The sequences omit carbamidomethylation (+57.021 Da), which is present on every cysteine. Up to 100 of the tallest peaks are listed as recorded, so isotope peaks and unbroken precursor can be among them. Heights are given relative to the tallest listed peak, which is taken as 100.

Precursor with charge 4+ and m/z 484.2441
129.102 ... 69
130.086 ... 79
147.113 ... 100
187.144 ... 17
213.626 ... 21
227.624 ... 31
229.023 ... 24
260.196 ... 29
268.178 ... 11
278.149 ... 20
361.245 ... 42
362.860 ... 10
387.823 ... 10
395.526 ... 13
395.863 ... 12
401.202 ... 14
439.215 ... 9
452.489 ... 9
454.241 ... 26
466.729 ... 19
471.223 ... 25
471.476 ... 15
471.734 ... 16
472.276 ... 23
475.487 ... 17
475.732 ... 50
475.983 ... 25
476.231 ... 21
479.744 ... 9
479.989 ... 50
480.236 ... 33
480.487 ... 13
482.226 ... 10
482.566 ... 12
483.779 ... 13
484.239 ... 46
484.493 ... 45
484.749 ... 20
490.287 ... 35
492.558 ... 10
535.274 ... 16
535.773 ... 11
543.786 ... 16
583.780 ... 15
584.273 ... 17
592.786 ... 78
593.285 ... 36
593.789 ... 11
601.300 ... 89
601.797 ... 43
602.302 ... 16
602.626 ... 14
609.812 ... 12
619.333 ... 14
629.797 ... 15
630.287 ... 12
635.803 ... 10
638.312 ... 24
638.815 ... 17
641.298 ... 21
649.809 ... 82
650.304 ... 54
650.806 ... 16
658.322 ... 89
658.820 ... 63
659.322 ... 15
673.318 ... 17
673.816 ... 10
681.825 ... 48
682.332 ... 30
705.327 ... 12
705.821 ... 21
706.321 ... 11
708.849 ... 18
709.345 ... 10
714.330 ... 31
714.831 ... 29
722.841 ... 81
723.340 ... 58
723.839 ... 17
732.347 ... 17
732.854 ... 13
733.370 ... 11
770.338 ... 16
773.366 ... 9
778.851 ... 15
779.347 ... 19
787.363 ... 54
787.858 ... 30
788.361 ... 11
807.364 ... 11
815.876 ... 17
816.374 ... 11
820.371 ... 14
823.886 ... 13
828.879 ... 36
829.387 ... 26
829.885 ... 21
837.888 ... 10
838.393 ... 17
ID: KRGETSGRVDDNEETIK
Confidence in the match: 0.99
Mods: none
Formula: C77H132N26O32
Calculated mass: 1932.9501 Da
Error: -1.4 ppm
Intensity explained: 69%
Bonds covered: 11 of 16
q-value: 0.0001
Organism: Homo sapiens
Assignments:
y1-H2O+ 129.102
y1-NH3+ 130.086
y1+ 147.113
b4-NH3++ 227.624
y2+ 260.196
b2-NH3+ 268.178
b5-NH3++ 278.149
y3+ 361.245
b10+++ 362.860
b11+++ 401.202
b12+++ 439.215
b4-NH3+ 454.241
y4-H2O+ 472.276
prec-H2O++++ 479.744
prec-NH3++++ 479.989
prec-NH3++++ isotope 480.236
prec-NH3++++ 2nd isotope 480.487
y4+ 490.287
b10-NH3++ 535.274
b10-NH3++ isotope 535.773
b10++ 543.786
b11-NH3++ 592.786
b11-NH3++ isotope 593.285
b11-NH3++ 2nd isotope 593.789
b11++ 601.300
b11++ isotope 601.797
b11++ 2nd isotope 602.302
y16+++ 602.626
y5+ 619.333
y11-NH3++ 629.797
y11++ 638.312
y11++ isotope 638.815
b12-NH3++ 649.809
b12++ 658.322
b12++ isotope 658.820
b12++ 2nd isotope 659.322
y12-NH3++ 673.318
y12-NH3++ isotope 673.816
y12++ 681.825
y12++ isotope 682.332
b13-NH3++ 714.330
b13-NH3++ isotope 714.831
b13++ 722.841
b13++ isotope 723.340
b13++ 2nd isotope 723.839
y13++ 732.347
y13++ isotope 732.854
y6+ 733.370
b14-NH3++ 778.851
b14-NH3++ isotope 779.347
b14++ 787.363
b15-H2O++ 828.879
b15-H2O++ isotope 829.387
b15-H2O++ 2nd isotope 829.885
b15++ 837.888
b15++ isotope 838.393

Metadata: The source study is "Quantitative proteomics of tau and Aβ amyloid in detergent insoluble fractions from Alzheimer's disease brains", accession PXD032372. The sample under study is from Homo sapiens. Experimental condition: material: frontal cortex; clinical group: Alzheimer's disease. enzyme=Lys-N. Spectra were recorded on Orbitrap Eclipse using HCD fragmentation.